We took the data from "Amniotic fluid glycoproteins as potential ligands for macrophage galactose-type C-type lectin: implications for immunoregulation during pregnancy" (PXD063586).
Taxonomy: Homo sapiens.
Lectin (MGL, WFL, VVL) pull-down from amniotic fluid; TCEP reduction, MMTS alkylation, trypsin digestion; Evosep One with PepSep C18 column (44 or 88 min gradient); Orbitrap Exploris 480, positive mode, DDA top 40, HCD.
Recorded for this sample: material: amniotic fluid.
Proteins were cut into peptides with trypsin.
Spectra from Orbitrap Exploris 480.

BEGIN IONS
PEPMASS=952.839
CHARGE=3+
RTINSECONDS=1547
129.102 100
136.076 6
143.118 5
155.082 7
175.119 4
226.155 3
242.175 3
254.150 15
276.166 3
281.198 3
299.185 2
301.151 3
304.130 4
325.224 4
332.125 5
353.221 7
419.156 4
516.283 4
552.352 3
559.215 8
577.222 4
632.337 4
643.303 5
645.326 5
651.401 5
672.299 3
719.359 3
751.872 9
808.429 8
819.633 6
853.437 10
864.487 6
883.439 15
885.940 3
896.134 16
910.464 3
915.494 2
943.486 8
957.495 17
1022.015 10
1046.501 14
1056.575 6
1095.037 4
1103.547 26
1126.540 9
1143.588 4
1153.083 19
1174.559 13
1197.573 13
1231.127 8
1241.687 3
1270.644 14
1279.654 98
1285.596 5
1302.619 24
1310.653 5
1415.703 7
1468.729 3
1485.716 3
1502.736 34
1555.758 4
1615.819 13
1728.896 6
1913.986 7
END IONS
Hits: {"GLKPGVVYEGQLISIQQYGH(cam)QEVTR": "70%"}
Peaks accounted for: 175.12 = y1, 276.17 = y2, 632.34 = y5, 883.44 = y7, 1046.50 = y8, 1174.56 = y9, 1302.62 = y10, 1415.70 = y11, 1502.74 = y12, 751.87 = y12^2, 1615.82 = y13, 1728.90 = y14, 1913.99 = y16, 957.50 = y16^2, 1022.02 = y17^2, 1103.55 = y18^2, 1153.08 = y19^2, 1231.13 = y21^2, 1279.65 = y22^2, 853.44 = y22^3, 896.13 = y23^3, 552.35 = b6, 1241.69 = b12, 1285.60 = y10-NH3, 643.30 = y10-NH3^2, 1485.72 = y12-NH3, 1095.04 = y18-NH3^2, 1270.64 = y22-H2O^2, 281.20 = b3-H2O, 143.12 = a2, 155.08 = PG internal, 226.16 = KP internal, 254.15 = PGV internal, 353.22 = PGVV internal, 516.28 = PGVVY internal, 645.33 = PGVVYE internal, 136.08 = imm. Y